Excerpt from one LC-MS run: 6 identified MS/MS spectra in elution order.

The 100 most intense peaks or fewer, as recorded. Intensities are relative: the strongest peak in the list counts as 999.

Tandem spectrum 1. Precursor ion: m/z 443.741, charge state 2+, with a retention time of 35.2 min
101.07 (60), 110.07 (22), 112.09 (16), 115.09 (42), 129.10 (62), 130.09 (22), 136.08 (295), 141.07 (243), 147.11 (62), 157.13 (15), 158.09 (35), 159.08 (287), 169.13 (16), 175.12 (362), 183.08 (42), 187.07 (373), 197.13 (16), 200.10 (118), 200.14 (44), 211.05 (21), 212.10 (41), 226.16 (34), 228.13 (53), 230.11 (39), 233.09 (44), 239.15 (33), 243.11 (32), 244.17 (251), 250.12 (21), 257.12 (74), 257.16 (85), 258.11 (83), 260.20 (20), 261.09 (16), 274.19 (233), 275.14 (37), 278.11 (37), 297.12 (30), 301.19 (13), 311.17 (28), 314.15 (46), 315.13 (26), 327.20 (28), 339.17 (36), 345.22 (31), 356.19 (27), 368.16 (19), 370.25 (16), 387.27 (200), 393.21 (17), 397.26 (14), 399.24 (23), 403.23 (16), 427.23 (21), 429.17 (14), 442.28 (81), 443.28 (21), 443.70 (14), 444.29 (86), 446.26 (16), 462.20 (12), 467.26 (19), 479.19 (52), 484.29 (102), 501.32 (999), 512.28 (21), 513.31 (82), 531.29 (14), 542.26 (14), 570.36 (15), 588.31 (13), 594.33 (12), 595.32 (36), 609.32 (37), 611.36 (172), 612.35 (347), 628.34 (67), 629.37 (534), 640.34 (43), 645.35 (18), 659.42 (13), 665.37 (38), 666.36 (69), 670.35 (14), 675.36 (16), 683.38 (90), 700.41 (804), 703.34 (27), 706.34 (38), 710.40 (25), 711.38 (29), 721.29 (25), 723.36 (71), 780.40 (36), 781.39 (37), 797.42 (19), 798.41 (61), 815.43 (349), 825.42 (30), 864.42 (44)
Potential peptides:
#1 ADAQNIVR (99%)
Backbone bonds with an ion: 7 of 7
From protein: Cytosol aminopeptidase (g.23098, A0A1B6G7K8)
Location: 184-191
Order taken from the database: none
Peak assignments:
- 501.32: y4
- 700.41: y6
- 629.37: y5
- 187.07: b2
- 175.12: y1
- 815.43: y7
- 612.35: y5-NH3
- 159.08: a2
- 274.19: y2
- 387.27: y3
- 200.10: int. AQ
- 484.29: y4-NH3
- 683.38: y6-NH3
- 257.16: y2-NH3
- 258.11: b3
- 798.41: y7-NH3
- 228.13: int. NI
- 314.15: int. AQN
- 200.14: int. NI-CO
- 230.11: a3
- 158.09: y1-NH3
- 243.11: int. QN
- 327.20: int. NIV
- 356.19: int. QNI
- 315.13: int. DAQ
- 427.23: int. AQNI
- 797.42: y7-H2O
- 368.16: b4-H2O
- 370.25: y3-NH3
- 112.09: Imm-R-NH3
- 429.17: int. DAQN

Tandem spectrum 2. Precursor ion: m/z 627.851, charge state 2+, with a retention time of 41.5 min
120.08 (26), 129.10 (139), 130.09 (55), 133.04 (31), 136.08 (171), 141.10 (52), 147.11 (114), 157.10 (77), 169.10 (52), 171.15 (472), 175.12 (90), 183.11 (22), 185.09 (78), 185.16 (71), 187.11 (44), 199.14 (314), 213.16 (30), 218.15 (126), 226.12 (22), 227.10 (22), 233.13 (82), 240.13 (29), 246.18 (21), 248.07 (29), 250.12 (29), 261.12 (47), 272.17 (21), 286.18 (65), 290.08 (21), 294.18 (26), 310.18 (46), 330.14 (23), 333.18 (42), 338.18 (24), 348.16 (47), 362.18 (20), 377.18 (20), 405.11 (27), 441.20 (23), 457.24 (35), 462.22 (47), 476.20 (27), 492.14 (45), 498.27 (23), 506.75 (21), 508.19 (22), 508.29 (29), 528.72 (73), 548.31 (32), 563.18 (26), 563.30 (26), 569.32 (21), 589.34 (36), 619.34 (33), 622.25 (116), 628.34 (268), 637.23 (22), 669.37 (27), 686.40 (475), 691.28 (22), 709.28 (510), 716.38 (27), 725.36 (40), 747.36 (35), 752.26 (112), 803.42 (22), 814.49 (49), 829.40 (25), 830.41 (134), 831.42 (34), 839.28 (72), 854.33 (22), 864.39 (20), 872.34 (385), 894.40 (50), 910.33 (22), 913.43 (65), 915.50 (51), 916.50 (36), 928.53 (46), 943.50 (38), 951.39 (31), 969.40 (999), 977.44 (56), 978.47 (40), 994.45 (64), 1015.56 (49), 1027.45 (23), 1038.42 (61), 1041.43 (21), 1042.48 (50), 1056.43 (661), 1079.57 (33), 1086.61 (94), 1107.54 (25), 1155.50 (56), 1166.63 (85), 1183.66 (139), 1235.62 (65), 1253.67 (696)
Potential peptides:
#1 APASNKPPVFAR (99%)
Backbone bonds with an ion: 8 of 11
Order taken from the database: P8-A11
Peak assignments:
- 686.40: y6
- 1183.66: y11
- 1086.61: y10
- 175.12: y1
- 1166.63: y11-NH3
- 169.10: b2
- 141.10: a2
- 814.49: y7
- 1015.56: y9
- 928.53: y8
- 589.34: y5
- 619.34: prec-NH3^2
- 240.13: b3
- 508.29: y9^2
- 669.37: y6-NH3
- 120.08: Imm-F
- 441.20: b5
Apparently also in the isolation window: VVSPYSC(+57.02)EDAK, 2+, precursor 627.79. Ions: y1 147.11, b2 199.14, y2 218.15, b3 286.18, y3 333.18, y4 462.22, y6 709.28, y7 872.34, y8 969.40, y9 1056.43, y10 1155.50

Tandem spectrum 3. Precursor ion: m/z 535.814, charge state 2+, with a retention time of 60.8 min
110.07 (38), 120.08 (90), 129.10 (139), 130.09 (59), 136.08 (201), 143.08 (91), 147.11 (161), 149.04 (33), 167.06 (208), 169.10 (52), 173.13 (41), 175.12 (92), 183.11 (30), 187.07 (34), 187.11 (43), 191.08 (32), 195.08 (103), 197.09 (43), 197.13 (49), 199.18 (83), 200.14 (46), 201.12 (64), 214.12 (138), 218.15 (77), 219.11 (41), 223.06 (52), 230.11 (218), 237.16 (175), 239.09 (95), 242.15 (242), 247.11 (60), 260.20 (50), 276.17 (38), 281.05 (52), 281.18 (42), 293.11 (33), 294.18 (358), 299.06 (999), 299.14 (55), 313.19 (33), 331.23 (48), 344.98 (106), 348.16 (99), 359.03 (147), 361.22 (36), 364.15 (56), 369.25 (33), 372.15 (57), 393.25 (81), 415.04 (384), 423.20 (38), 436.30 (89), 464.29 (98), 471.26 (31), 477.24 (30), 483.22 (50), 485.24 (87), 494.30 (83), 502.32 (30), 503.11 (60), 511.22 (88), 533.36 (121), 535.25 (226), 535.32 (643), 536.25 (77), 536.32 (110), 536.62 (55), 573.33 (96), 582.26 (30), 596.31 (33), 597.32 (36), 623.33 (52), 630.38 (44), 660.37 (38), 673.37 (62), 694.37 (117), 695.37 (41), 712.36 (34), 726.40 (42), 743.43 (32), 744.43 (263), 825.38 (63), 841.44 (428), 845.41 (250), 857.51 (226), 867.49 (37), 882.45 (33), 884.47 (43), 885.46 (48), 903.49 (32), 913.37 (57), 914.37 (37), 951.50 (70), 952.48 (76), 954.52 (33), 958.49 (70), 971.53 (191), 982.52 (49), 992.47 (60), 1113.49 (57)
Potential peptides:
#1 VNINQEILK (90%)
Backbone bonds with an ion: 6 of 8
From protein: Calponin-homology (CH) domain-containing protein (g.31663, A0A1B6FQG1)
Location: 1183-1191
Order taken from the database: V1-N2, E6-I7
Peak assignments:
- 744.43: y6
- 857.51: y7
- 147.11: y1
- 129.10: y1-H2O
- 214.12: b2
- 130.09: y1-NH3
- 260.20: y2
- 630.38: y5
- 197.09: b2-NH3
- 954.52: y8-NH3
- 502.32: y4
Apparently also in the isolation window: TQFAEYIAK, 2+, precursor 535.78. Ions: y2 218.15, b2 230.11, y3 331.23, y4 494.30, y6 694.37, y7 841.44

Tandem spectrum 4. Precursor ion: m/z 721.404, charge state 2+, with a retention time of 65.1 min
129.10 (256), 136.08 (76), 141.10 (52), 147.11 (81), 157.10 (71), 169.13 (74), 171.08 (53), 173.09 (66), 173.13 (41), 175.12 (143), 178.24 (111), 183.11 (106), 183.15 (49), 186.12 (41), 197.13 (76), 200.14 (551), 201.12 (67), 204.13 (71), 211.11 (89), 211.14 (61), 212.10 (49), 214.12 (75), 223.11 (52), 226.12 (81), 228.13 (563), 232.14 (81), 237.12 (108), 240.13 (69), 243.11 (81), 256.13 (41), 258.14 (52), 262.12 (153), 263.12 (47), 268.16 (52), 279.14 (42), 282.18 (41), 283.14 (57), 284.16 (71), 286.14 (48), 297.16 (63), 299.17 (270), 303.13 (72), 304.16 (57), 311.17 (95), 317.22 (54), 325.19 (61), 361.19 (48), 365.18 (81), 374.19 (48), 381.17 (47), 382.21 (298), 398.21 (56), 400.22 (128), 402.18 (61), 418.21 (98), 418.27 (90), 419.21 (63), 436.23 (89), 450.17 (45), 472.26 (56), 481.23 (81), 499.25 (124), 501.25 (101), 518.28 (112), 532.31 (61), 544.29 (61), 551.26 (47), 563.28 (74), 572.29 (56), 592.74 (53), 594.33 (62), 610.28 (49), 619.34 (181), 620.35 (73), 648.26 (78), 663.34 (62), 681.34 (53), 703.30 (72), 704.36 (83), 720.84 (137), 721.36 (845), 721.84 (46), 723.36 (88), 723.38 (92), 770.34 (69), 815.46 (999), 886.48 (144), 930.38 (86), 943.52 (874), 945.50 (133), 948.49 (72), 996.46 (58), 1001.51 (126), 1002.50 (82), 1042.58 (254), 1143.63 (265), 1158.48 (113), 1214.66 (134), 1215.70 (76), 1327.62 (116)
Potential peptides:
#1 NLATVGAPVSNTLGK (99%)
Backbone bonds with an ion: 12 of 14
From protein: Luciferin 4-monooxygenase (g.28566, A0A1B6G620)
Location: 402-416
Order taken from the database: N1-L2, P8-V9
Peak assignments:
- 815.46: y8
- 943.52: y10
- 228.13: b2
- 200.14: a2
- 382.21: b4-H2O
- 299.17: b3
- 1143.63: y12
- 129.10: y1-H2O
- 1042.58: y11
- 619.34: y6
- 886.48: y9
- 1214.66: y13
- 400.22: b4
- 499.25: int. PVSNT
- 183.11: int. TV-H2O
- 418.27: y4
- 211.11: b2-NH3
- 147.11: y1
- 226.12: int. GAP
- 197.13: int. PV
- 169.13: int. PV-CO
- 303.13: int. SNT
- 204.13: y2
- 284.16: int. PVS
- 157.10: int. VG
- 240.13: int. TVG-H2O
- 201.12: int. TV
- 173.09: int. AT
- 325.19: int. VGAP
- 532.31: y5
- 472.26: y10^2
- 317.22: y3
- 268.16: int. APV
- 258.14: int. TVG
- 186.12: y2-H2O
- 173.13: int. TV-CO

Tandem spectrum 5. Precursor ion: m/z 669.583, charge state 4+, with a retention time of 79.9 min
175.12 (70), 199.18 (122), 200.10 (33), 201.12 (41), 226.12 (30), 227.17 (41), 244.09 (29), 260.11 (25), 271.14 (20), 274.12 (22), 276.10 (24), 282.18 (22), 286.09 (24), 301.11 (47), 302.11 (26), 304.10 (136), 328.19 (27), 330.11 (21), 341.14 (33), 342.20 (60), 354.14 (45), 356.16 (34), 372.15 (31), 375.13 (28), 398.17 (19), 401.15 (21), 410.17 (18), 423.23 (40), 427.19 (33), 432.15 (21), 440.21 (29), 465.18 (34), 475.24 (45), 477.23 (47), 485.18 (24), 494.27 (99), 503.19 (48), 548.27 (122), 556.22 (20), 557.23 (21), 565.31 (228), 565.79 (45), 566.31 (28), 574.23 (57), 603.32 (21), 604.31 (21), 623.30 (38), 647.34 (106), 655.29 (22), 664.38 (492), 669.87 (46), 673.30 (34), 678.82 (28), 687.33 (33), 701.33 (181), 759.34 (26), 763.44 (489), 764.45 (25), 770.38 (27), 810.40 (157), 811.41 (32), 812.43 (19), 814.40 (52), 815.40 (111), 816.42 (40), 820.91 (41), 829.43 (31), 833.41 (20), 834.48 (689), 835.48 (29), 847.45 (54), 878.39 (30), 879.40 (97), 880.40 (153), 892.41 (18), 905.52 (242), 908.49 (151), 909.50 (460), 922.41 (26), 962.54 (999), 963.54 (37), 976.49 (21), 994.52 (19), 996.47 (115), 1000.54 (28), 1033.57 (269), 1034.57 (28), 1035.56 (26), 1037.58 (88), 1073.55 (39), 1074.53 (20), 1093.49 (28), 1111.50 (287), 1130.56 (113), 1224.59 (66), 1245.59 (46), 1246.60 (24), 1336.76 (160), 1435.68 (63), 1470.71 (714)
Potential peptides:
#1 LTSEQAEYLGIPQDGPFKPEHYR (99%)
Backbone bonds with an ion: 13 of 22
Order taken from the database: L1-E7, G10-I11, P19-E20, H21-Y22
Peak assignments:
- 1470.71: y12
- 701.33: y5
- 1130.56: y9
- 175.12: y1
- 1245.59: y10
- 565.79: y9^2
- 475.24: y3
- 820.91: y14^2
- 1073.55: y8
- 623.30: y10^2
- 687.33: y11^2
- 811.41: y6-H2O
- 829.43: y6
- 678.82: y11-NH3^2
- 759.34: b7
- 922.41: b8
- 1246.60: y10 isotope
- 976.49: y7
Apparently also in the isolation window: GDMAGAAVVAATFR, 2+, precursor 668.84. Ions: b3 304.10, b4 375.13, y3 423.23, b5 432.15, y4 494.27, b6 503.19, y5 565.31, b7 574.23, y6 664.38, b8 673.30, y7 763.44, y8 834.48, y9 905.52, y10 962.54, y11 1033.57

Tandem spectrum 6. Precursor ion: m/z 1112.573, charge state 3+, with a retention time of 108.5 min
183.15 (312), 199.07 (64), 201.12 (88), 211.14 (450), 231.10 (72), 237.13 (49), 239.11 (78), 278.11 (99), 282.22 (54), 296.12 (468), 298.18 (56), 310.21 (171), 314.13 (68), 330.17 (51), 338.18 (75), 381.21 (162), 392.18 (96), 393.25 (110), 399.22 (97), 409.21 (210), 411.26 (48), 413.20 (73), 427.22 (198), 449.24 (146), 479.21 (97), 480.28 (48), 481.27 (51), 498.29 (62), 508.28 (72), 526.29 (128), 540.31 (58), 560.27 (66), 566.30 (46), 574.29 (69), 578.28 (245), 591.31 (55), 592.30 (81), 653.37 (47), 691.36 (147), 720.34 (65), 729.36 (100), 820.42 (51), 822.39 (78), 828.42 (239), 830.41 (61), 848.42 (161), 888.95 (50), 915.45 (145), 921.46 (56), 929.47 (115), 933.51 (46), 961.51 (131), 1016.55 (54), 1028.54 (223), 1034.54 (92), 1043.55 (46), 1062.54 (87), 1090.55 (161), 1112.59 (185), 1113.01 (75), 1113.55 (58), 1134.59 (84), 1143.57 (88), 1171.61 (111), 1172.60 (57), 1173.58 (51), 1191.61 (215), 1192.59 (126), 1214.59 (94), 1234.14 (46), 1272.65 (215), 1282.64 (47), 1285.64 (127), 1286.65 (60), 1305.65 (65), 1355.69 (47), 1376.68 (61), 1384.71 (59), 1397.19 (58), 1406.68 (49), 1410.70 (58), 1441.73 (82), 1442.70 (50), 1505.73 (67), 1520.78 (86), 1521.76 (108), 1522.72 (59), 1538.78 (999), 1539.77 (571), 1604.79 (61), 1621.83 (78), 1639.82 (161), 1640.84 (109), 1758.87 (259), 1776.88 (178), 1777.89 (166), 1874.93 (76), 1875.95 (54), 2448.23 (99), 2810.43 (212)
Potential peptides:
#1 ESPLVTELSLYDIVHTPGVAADLSHIETNSK (99%)
Backbone bonds with an ion: 18 of 30
From protein: Malate dehydrogenase (g.17591, A0A1B6F1E5)
Location: 50-80
Order taken from the database: E1-P3, T6-L8, S9-V14, T28-K31
Peak assignments:
- 1538.78: y15
- 1539.77: y15 isotope
- 296.12: b3-H2O
- 211.14: int. PL
- 183.15: int. PL-CO
- 1758.87: y17-H2O
- 578.28: y5
- 828.42: y7
- 1028.54: y9
- 2810.43: y26
- 409.21: b4-H2O
- 427.22: b4
- 1776.88: y17
- 310.21: int. PLV
- 1777.89: y17 isotope
- 1639.82: y16
- 691.36: y6
- 449.24: y4
- 915.45: y8
- 526.29: b5
- 1285.64: y12
- 929.47: y18-H2O^2
- 1640.84: y16 isotope
- 1521.76: y15-NH3
- 399.22: a4
- 479.21: int. SLYD
- 392.18: int. LYD
- 1214.59: y11
- 1143.57: y10
- 201.12: int. VT
- 1520.78: y15-H2O
- 1441.73: y14
- 239.11: int. HT
- 1621.83: y16-H2O
- 338.18: int. VHT
- 508.28: b5-H2O
- 231.10: int. TE
- 314.13: b3
- 560.27: y5-H2O
- 199.07: b2-H2O
- 498.29: a5
- 1286.65: y12 isotope
- 1384.71: y13
- 1397.19: y26-NH3^2
- 540.31: int. PLVTE
- 298.18: int. SPL
- 330.17: int. VTE
- 820.42: y16^2
- 888.95: y17^2
- 237.13: int. VH
- 411.26: int. PLVT
- 1043.55: y20-H2O^2
- 1234.14: y23^2

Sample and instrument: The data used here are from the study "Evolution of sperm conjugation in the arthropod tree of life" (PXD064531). Sample conditions: organism: Cuerna striata; material: spermatostyles (pooled from several males); extract: SDS-PAGE gel slice, in-gel tryptic digest; fraction: gel slice 2. Peptides were produced with trypsin as the protease. These spectra were measured on Orbitrap Fusion Lumos.